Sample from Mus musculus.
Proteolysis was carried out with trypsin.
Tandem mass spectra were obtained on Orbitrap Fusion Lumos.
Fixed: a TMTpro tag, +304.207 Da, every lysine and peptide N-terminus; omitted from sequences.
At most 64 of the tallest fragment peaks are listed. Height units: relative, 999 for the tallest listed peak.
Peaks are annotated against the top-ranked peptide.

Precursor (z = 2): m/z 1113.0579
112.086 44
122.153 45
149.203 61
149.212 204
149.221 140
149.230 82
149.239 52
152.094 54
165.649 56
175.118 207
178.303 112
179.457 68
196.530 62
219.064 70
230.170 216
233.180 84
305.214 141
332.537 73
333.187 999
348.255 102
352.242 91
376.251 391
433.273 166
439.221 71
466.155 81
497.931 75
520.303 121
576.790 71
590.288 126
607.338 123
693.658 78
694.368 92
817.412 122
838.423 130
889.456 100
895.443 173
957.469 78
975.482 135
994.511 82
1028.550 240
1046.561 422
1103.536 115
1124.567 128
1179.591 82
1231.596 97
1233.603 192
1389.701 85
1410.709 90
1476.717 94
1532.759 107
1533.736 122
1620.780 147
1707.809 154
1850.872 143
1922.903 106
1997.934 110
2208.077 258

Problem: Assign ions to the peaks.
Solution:
* 175.118 = y1+
* 333.187 = y3+
* 590.288 = y6+
* 817.412 = y9+
* 975.482 = y11+
* 1103.536 = y13+
* 1231.596 = y14+
* 376.251 = b1+
* 433.273 = b2+
* 520.303 = b3+
* 607.338 = b4+
* 694.368 = b5+
* 838.423 = b7+
* 895.443 = b8+
* 994.511 = b9+
* 1179.591 = b11+
* 957.469 = y11-H2O+
* 1233.603 = b12-NH3+
* 348.255 = a1+
* 112.086 = immonium R-NH3
* 305.214 = tag ion

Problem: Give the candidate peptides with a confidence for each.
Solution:
* AGSSSGSGVQGASAGGLAADASR, very high

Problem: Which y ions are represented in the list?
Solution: y1, y3, y6, y9, y11, y13 and y14.

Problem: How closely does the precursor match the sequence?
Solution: The theoretical value, m/z 1113.0575, yields a relative error of +0.4 ppm.

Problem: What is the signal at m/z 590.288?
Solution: The peak at m/z 590.288 belongs to y6+, i.e. the last 6 residues (AADASR), charge 1+.